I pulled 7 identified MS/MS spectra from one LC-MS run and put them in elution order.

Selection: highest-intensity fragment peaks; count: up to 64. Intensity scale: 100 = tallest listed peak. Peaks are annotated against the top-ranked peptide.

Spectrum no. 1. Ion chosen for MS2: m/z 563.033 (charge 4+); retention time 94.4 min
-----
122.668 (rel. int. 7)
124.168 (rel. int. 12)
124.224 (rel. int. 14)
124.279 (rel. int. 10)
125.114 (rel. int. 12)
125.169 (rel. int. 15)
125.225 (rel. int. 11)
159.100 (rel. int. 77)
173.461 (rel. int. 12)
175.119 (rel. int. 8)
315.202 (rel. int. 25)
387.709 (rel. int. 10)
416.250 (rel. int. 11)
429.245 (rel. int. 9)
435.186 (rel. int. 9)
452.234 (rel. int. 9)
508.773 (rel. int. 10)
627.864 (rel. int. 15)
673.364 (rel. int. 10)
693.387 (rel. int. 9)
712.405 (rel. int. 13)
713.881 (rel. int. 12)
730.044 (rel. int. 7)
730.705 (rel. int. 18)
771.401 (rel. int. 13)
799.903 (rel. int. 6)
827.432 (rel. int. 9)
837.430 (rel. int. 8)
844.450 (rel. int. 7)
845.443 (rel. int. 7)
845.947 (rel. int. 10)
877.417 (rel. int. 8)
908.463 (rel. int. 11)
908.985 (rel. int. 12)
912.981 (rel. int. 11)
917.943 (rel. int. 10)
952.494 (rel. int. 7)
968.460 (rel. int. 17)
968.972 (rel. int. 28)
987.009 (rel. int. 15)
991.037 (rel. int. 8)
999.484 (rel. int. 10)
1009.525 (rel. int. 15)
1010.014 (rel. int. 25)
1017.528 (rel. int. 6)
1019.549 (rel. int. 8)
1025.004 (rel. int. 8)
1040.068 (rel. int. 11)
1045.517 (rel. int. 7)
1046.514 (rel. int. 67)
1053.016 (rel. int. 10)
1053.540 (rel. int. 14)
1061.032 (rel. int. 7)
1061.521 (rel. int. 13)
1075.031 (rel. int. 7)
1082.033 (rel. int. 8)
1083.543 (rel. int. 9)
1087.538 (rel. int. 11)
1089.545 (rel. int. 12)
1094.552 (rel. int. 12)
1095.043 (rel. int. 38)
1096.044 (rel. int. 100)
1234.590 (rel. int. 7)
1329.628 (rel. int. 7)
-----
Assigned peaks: y1 (175.119); z1 (159.100); z2 (315.202); z3 (416.250); z6 2+ (387.709); z7 2+ (452.234); z8 2+ (508.773); c4 (435.186); c12 (1234.590); c17 2+ (917.943); c18 2+ (968.460); c19 2+ (1046.514)
Shortlist:
1. ESNSSLTGQLAELESDRTRR, probable, 90%
Bond coverage: 7 of 19
Protein: Coiled-coil domain-containing protein 136 (Ccdc136, Q3TVA9)
Protein positions: 242-261

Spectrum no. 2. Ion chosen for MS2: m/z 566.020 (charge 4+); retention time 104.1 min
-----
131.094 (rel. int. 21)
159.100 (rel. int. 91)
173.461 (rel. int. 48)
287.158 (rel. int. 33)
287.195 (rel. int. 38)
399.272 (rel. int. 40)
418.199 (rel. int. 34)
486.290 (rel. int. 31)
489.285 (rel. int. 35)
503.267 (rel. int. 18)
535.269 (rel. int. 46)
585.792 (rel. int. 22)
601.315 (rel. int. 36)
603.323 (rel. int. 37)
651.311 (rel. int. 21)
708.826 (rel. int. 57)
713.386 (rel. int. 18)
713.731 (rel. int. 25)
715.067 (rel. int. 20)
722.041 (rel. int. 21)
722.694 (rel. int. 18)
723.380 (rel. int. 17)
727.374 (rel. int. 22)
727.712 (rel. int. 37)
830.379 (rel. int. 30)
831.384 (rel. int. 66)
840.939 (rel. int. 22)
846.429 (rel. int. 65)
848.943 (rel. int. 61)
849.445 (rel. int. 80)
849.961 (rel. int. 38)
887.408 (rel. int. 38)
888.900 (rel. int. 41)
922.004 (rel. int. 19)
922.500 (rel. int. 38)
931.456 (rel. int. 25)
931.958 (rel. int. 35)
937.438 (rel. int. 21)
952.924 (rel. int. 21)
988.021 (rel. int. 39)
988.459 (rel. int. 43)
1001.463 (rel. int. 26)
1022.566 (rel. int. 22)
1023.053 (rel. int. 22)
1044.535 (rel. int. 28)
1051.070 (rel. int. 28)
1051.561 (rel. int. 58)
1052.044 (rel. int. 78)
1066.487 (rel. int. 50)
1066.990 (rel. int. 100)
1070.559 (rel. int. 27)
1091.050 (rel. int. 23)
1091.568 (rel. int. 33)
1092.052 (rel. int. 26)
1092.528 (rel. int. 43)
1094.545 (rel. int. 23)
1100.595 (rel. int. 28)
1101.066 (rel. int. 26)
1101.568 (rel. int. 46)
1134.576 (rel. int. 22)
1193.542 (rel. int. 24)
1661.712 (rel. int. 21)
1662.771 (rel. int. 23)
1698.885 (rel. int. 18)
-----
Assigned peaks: z1 (131.094); z2 (287.195); z4 (486.290); z5 (601.315); z9 2+ (535.269); z10 2+ (585.792); z11 2+ (651.311); z12 2+ (708.826); z14 2+ (830.379); z15 2+ (887.408); c4 (489.285); c5 (603.323); c7 (846.429); c10 (1193.542); c14 2+ (831.384); c15 2+ (888.900); c16 2+ (952.924); c18 2+ (1066.487); c18 2+ iso1 (1066.990)
Shortlist:
1. IMQVNGWDMTMVTHDQARK, confident, 99%
Bond coverage: 11 of 18
Protein: Tax1-binding protein 3 (Tax1bp3, Q9DBG9)
Protein positions: 77-95

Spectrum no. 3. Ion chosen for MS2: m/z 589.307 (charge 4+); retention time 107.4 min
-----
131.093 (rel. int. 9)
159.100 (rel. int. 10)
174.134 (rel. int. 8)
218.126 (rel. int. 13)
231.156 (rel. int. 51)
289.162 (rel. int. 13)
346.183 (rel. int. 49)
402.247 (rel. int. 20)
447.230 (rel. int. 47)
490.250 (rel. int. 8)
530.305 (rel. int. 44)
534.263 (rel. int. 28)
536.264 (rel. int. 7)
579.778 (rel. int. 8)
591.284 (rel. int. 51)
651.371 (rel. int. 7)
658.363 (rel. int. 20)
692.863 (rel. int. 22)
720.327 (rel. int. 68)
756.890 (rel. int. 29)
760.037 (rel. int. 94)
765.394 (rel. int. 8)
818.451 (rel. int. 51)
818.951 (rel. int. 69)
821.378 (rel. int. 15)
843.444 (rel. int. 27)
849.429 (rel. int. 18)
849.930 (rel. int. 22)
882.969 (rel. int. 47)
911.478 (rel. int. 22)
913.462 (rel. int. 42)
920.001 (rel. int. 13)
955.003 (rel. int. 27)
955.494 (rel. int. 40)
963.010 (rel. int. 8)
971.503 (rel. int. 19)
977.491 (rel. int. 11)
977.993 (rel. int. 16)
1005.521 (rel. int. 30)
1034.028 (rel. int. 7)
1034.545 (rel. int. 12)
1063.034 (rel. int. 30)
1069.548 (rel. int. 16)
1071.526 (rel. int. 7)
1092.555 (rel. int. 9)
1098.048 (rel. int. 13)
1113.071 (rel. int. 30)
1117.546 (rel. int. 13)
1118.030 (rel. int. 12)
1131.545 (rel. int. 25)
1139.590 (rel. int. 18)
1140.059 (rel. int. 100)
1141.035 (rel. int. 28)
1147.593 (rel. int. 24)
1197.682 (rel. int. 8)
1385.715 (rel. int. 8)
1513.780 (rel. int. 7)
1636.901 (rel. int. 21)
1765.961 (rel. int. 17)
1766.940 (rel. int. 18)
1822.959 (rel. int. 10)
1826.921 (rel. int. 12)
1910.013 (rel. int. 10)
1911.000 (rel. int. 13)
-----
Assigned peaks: z1 (131.093); z2 (218.126); z3 (289.162); z4 (402.247); z5 (530.305); z6 (658.363); z8 (843.444); z9 (971.503); z15 2+ (818.451); z16 2+ (882.969); z17 2+ (911.478); z18 2+ (955.003); z19 2+ (1005.521); z20 2+ (1063.034); c1 (174.134); c2 (231.156); c3 (346.183); c4 (447.230); c5 (534.263); c6 (591.284); c7 (720.327); c8 (821.378); c10 (1071.526); c10 2+ (536.264); c11 2+ (579.778); c13 2+ (692.863); c14 2+ (756.890); c16 2+ (849.429); c17 2+ (913.462); c18 2+ (977.491); c19 2+ (1034.028); c20 2+ (1069.548); c21 2+ (1113.071); z15+H (1636.901); z17+H (1822.959); z15 2+ iso1 (818.951); c16 2+ iso1 (849.930); c18 2+ iso1 (977.993)
Shortlist:
1. RGDTSGETLHSLIQQGQQIASK, confident, 99%
Bond coverage: 18 of 21
Protein: Rho GTPase-activating protein 35 (Arhgap35, Q91YM2)
Protein positions: 706-727

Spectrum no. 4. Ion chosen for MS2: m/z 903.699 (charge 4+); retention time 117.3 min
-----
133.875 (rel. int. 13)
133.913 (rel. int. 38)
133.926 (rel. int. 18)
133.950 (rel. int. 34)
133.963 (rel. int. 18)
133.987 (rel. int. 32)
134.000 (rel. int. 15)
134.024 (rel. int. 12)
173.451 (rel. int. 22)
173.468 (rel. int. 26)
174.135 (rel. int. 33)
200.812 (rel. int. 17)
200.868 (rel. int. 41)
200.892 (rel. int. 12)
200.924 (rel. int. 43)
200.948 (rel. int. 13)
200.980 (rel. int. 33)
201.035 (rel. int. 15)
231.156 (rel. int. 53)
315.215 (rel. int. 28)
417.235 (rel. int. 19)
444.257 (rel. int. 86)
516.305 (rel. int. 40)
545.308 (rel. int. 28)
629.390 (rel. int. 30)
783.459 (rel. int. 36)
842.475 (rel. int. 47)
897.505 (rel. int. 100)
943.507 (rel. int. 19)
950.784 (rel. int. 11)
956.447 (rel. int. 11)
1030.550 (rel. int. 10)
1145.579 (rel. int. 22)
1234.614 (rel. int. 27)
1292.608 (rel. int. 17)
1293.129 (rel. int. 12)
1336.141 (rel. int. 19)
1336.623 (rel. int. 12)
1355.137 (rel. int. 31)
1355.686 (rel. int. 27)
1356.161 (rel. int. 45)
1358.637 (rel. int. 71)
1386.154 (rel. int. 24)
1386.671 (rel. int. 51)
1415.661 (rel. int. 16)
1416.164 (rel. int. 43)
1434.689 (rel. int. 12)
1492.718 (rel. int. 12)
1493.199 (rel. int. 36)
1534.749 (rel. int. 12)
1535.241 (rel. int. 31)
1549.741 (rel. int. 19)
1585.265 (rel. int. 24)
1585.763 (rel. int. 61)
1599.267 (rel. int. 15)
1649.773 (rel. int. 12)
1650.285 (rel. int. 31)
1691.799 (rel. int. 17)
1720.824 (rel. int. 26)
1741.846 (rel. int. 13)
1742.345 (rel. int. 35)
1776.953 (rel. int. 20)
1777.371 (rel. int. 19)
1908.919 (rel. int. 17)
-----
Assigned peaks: z3 (315.215); z4 (444.257); z5 (545.308); z8 (842.475); z9 (943.507); z10 (1030.550); z11 (1145.579); z24 2+ (1358.637); z25 2+ (1415.661); z27 2+ (1492.718); z30 2+ (1691.799); c1 (174.135); c2 (231.156); c3 (417.235); c4 (516.305); c5 (629.390); c7 (783.459); c8 (897.505); c21 2+ (1234.614); c24 2+ (1386.154); c27 2+ (1534.749); c28 2+ (1585.265); c29 2+ (1649.773); c31 2+ (1741.846); z25 2+ iso1 (1416.164); c27 2+ iso1 (1535.241); c28 2+ iso1 (1585.763); c29 2+ iso1 (1650.285); c31 2+ iso1 (1742.345)
Shortlist:
1. RGWVLGPNNYYSFASQQQKPEDSTIPSTELAK, probable, 90%
Bond coverage: 15 of 31
Protein: 26S proteasome non-ATPase regulatory subunit 8 (Psmd8, Q9CX56)
Protein positions: 309-340

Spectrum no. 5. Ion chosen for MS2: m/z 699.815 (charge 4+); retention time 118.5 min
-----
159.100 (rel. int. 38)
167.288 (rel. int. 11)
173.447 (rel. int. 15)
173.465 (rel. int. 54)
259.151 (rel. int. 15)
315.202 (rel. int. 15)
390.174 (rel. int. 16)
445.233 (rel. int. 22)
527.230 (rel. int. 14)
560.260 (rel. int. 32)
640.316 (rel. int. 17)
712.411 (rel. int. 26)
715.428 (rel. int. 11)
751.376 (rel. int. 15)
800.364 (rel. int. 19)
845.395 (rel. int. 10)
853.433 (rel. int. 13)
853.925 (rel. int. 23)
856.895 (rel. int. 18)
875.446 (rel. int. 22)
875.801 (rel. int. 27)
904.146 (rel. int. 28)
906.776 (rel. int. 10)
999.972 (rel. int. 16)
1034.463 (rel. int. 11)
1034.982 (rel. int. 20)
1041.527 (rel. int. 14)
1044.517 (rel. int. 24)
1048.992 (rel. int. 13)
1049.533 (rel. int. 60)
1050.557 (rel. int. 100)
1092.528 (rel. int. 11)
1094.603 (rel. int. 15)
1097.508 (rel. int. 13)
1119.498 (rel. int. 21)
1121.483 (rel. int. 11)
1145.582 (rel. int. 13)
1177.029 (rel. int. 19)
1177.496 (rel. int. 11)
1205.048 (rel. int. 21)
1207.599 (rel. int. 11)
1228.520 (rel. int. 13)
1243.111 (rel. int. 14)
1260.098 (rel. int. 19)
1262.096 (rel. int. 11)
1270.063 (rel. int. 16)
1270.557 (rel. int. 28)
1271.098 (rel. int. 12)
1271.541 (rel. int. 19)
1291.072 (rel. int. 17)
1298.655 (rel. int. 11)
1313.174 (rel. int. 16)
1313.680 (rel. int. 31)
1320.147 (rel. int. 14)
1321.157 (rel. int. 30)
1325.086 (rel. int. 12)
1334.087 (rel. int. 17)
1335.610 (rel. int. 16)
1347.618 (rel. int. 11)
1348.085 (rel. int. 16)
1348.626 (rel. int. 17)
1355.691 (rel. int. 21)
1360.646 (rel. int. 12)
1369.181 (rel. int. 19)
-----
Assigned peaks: z2 (259.151); z3 (445.233); z4 (560.260); z6 (845.395); z14 2+ (856.895); c5 (390.174); c6 (527.230); c7 (640.316); c21 2+ (1119.498); c22 2+ (1177.029); c23 2+ (1270.063); c24 2+ (1334.087); c23 2+ iso1 (1270.557)
Shortlist:
1. SNGGGHLC(cam)AVDDSNDHVLSVWDWQK, probable, 90%
Bond coverage: 9 of 24
Protein: Echinoderm microtubule-associated protein-like 1 (Eml1, Q05BC3)
Protein positions: 335-359

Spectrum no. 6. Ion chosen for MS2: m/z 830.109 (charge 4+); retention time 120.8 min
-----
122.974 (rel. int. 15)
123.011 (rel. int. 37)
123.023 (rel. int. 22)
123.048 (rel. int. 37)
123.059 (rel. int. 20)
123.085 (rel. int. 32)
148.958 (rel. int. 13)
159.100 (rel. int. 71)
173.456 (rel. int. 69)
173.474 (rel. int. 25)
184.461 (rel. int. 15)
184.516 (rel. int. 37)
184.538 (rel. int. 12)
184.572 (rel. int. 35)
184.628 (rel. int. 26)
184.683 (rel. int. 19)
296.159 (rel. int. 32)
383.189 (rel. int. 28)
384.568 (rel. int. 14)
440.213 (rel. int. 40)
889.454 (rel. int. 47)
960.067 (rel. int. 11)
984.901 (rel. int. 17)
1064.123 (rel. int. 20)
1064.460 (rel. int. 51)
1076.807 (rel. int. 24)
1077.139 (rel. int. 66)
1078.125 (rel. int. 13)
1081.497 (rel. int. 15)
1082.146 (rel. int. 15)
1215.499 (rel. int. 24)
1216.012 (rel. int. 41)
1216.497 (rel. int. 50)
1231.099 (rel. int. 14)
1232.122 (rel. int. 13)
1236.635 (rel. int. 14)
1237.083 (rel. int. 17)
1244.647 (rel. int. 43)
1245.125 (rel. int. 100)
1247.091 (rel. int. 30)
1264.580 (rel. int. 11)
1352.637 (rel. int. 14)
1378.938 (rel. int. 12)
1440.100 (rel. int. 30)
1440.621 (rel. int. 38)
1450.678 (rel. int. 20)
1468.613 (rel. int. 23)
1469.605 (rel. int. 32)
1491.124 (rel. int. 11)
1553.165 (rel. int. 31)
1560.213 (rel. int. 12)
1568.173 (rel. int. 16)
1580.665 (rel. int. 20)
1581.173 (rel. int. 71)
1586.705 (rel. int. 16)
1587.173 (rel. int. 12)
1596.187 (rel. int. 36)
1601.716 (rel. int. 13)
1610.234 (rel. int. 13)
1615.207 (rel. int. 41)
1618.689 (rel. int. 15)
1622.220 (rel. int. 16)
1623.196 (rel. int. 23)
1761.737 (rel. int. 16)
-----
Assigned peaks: z1 (159.100); z2 (296.159); z3 (383.189); z4 (440.213); z13 (1618.689); z20 2+ (1215.499); z26 3+ (1064.123); c7 (889.454); c10 (1264.580); c23 2+ (1440.100); c24 2+ (1468.613); c26 2+ (1580.665); z26 3+ iso1 (1064.460); c26 2+ iso1 (1581.173)
Shortlist:
1. (pyro)-QSEIFQRYPDSSFDPNC(cam)C(cam)FSIYHGSHR, probable, 90%
Bond coverage: 8 of 26
Protein: 1-phosphatidylinositol 4,5-bisphosphate phosphodiesterase eta-2 (Plch2, A2AP18)
Protein positions: 178-204

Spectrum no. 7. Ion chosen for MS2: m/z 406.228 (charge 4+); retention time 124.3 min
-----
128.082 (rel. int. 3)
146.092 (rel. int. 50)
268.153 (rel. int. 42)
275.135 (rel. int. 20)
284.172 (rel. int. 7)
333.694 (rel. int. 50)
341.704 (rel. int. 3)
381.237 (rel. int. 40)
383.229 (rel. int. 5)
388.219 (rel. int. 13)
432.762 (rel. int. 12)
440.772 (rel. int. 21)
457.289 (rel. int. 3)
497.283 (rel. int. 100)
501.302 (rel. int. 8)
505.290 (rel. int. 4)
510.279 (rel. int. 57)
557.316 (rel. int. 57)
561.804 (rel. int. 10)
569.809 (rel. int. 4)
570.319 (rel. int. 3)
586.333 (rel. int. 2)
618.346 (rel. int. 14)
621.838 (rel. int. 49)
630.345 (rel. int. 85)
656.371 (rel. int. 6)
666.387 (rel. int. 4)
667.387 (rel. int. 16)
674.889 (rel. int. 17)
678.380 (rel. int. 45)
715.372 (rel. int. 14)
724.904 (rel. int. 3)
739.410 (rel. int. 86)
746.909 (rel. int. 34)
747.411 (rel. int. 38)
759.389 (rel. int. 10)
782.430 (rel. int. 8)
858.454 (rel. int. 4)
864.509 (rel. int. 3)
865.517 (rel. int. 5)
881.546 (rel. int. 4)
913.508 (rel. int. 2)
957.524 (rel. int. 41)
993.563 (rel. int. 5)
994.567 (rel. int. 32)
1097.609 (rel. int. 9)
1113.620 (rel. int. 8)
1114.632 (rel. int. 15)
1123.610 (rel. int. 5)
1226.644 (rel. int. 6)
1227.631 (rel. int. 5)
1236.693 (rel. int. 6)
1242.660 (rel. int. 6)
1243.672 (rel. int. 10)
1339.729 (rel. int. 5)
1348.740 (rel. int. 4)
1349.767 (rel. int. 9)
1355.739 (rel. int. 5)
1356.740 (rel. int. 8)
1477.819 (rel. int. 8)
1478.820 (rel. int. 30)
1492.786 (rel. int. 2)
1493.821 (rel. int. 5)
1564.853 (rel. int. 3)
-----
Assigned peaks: y2 (284.172); y12 (1493.821); z2 (268.153); z3 (381.237); z4 (510.279); z5 (666.387); z5 2+ (333.694); z6 2+ (383.229); z7 (864.509); z7 2+ (432.762); z8 (993.563); z8 2+ (497.283); z9 2+ (561.804); z10 2+ (618.346); z11 2+ (674.889); z12 (1477.819); z12 2+ (739.410); c1 (146.092); c2 (275.135); c3 (388.219); c4 (501.302); c5 (630.345); c6 (759.389); c7 (858.454); c8 (957.524); c9 (1113.620); c9 2+ (557.316); c10 (1242.660); c10 2+ (621.838); c11 2+ (678.380); c12 2+ (746.909); z5+H (667.387); z8+H (994.567); z9+H (1123.610); z10+H (1236.693); z12+H (1478.820); c12 2+ iso1 (747.411)
Shortlist:
1. QEILEEVVRELHK, confident, 99%
Bond coverage: 12 of 12
Protein: Ena/VASP-like protein (Evl, P70429)
Protein positions: 383-395

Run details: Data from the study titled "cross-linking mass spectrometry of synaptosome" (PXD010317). The biological material was derived from Mus musculus. Sample conditions: run type: fraction series; strain: C57BL/6; material: hippocampus; extract: synaptosome fraction; treatment: DSSO cross-linking; fraction: SCX fraction 18. Cleaved with trypsin. Instrument = LTQ Orbitrap Elite; fragmentation = ETD.